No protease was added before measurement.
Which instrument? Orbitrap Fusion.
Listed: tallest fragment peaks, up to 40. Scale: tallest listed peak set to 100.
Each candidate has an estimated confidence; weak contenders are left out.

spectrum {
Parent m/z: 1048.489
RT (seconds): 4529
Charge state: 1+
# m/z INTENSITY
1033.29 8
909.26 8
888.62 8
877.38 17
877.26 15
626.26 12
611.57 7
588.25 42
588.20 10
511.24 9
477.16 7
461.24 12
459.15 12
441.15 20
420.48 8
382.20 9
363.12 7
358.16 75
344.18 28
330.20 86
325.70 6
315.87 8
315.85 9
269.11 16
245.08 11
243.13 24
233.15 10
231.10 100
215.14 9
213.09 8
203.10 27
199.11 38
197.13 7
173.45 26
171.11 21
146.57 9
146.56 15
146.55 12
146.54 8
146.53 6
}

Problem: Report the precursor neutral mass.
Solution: 1047.482 Da [(m/z − 1.00728) × 1].

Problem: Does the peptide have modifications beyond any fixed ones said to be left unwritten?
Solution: No reportable modification.

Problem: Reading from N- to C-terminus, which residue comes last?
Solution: Leucine or isoleucine [L/I].

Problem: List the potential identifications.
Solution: TEIEDMPTL (99%)

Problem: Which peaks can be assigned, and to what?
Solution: 233.15 = y2, 330.20 = y3, 461.24 = y4, 231.10 = b2, 344.18 = b3, 588.25 = b5, 215.14 = y2-H2O, 203.10 = a2, 358.16 = internal IED

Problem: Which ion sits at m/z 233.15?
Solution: You are looking at y2 at m/z 233.15, which corresponds to the last 2 residues (TL), charge 1+.

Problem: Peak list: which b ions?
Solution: b2, b3 and b5.

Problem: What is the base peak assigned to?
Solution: Ion b2 is the peak at m/z 231.10: the first 2 residues (TE), charge 1+.

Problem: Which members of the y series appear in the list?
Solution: y2, y3 and y4.